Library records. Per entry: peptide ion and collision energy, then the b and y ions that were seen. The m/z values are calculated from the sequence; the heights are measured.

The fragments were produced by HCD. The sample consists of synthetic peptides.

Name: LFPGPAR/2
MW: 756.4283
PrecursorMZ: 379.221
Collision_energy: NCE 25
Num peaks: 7
175.12 2 y1
249.15 98 y5 2+
261.16 11 b2
322.68 3 y6 2+
343.21 8 y3
400.23 16 y4
497.28 100 y5

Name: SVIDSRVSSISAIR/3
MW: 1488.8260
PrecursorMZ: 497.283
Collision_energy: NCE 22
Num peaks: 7
187.11 15 b2
300.19 2 b3
446.27 4 y4
538.31 11 y10 2+
595.83 22 y11 2+
646.39 1 y6
652.37 100 y12 2+

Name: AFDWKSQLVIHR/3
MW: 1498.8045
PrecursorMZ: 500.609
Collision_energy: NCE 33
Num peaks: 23
156.59 2 y2 2+
175.12 38 y1
213.13 7 y3 2+
219.11 34 b2
262.67 6 y4 2+
312.18 39 y2
334.14 14 b3
425.26 100 y3
426.76 3 y7 2+
488.75 1 b8 2+
490.80 51 y8 2+
520.22 3 b4
524.33 62 y4
583.84 49 y9 2+
637.41 33 y5
641.36 68 y10 2+
714.89 13 y11 2+
735.35 3 b6
765.47 20 y6
852.51 95 y7
863.40 8 b7
976.49 6 b8
980.60 11 y8

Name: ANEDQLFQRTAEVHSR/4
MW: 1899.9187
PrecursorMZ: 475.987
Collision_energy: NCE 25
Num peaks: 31
186.09 39 b2
200.11 7 y3 2+
249.64 20 y4 2+
262.15 6 y2
314.16 2 y5 2+
315.13 6 b3
319.17 4 y8 3+
361.86 12 y9 3+
399.21 17 y3
400.21 5 y7 2+
410.88 50 y10 3+
430.16 4 b4
448.58 43 y11 3+
478.26 13 y8 2+
491.26 22 y12 3+
498.28 10 y4
529.61 44 y13 3+
542.29 38 y9 2+
572.62 51 y14 3+
576.28 11 b15 3+
602.29 2 b10 2+
610.63 20 y15 3+
615.82 100 y10 2+
627.32 17 y5
672.36 59 y11 2+
698.36 5 y6
736.39 17 y12 2+
793.91 17 y13 2+
799.41 4 y7
858.43 2 y14 2+
863.91 7 b15 2+

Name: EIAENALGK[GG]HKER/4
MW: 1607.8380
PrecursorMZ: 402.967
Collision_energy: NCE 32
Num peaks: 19
175.12 23 y1
243.13 6 b2
285.16 11 y4 2+
304.16 16 y2
314.17 2 b3
406.23 40 y5 2+
432.26 24 y3
434.74 100 y6 2+
491.28 64 y7 2+
526.80 35 y8 2+
557.26 3 b5
569.32 48 y4
583.82 40 y9 2+
589.30 5 b10 2+
628.29 2 b6
648.34 8 y10 2+
811.45 9 y5
868.47 29 y6
981.56 7 y7

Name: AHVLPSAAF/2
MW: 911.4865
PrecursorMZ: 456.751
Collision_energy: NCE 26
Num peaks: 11
166.09 100 y1
209.10 5 b2
237.12 30 y2
308.17 20 b3
338.69 6 b7 2+
374.21 4 b8 2+
421.26 32 b4
518.31 1 b5
605.33 11 y6
676.38 72 b7
747.41 77 b8

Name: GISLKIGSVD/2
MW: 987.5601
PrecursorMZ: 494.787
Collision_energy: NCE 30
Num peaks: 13
134.04 38 y1
171.11 33 b2
233.11 8 y2
258.14 11 b3
371.23 4 b4
409.73 3 y8 2+
490.25 9 y5
499.32 6 b5
618.35 30 y6
731.43 15 y7
756.46 17 b8
818.46 100 y8
855.53 3 b9

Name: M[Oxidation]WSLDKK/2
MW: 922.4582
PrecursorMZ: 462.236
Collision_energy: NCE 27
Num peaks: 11
147.11 27 y1
275.21 92 y2
334.12 40 b2
388.72 2 y6 2+
390.23 8 y3
421.15 13 b3
503.32 17 y4
534.24 2 b4
590.35 100 y5
649.27 33 b5
776.43 22 y6

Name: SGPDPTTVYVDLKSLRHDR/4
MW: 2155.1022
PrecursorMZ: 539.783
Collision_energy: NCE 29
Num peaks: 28
145.06 12 b2
175.12 16 y1
242.11 4 b3
342.21 7 y8 3+
357.14 11 b4
380.55 3 y9 3+
392.21 4 y6 2+
413.57 7 y10 3+
456.26 6 y7 2+
467.92 19 y11 3+
500.95 4 y12 3+
512.80 20 y8 2+
534.63 5 y13 3+
568.31 6 y14 3+
570.32 42 y9 2+
600.66 100 y15 3+
619.85 41 y10 2+
639.01 15 y16 3+
656.29 4 b7
671.36 10 y17 3+
690.36 2 y18 3+
701.38 65 y11 2+
750.92 14 y12 2+
755.36 3 b8
801.44 23 y13 2+
851.97 13 y14 2+
900.49 10 y15 2+
958.01 2 y16 2+

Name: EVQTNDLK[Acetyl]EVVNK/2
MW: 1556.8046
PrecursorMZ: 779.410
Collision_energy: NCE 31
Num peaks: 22
147.11 22 y1
229.12 20 b2
261.16 100 y2
357.18 25 b3
360.22 80 y3
436.27 1 y7 2+
458.22 6 b4
459.29 53 y4
550.80 2 y9 2+
572.27 7 b5
588.34 66 y5
665.35 4 y11 2+
687.29 1 b6
758.44 66 y6
800.38 4 b7
871.52 32 y7
970.48 5 b8
986.55 45 y8
1099.53 2 b9
1100.59 58 y9
1201.64 80 y10
1329.70 17 y11

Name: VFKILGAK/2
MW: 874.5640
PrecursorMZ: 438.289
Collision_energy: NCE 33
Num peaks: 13
147.11 20 y1
218.15 7 y2
247.14 10 b2
275.17 33 y3
315.22 12 y6 2+
375.24 2 b3
388.26 56 y4
388.76 36 y7 2+
488.32 7 b4
501.34 70 y5
601.41 3 b5
629.43 100 y6
776.50 48 y7

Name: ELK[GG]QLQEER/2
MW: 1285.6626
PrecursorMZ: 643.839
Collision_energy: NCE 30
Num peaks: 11
175.12 20 y1
243.13 8 b2
304.16 23 y2
433.20 33 y3
485.27 27 b3
522.78 56 y7 2+
561.26 56 y4
579.32 10 y8 2+
674.35 76 y5
802.41 100 y6
1044.54 29 y7

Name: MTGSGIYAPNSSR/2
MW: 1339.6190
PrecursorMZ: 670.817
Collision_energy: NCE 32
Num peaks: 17
175.12 4 y1
233.10 15 b2
262.15 2 y2
290.12 3 b3
377.15 3 b4
434.17 4 b5
454.24 2 y8 2+
463.23 1 y4
547.25 3 b6
560.28 48 y5
631.32 40 y6
794.38 100 y7
907.46 15 y8
964.48 28 y9
1051.52 12 y10
1108.54 37 y11
1209.59 9 y12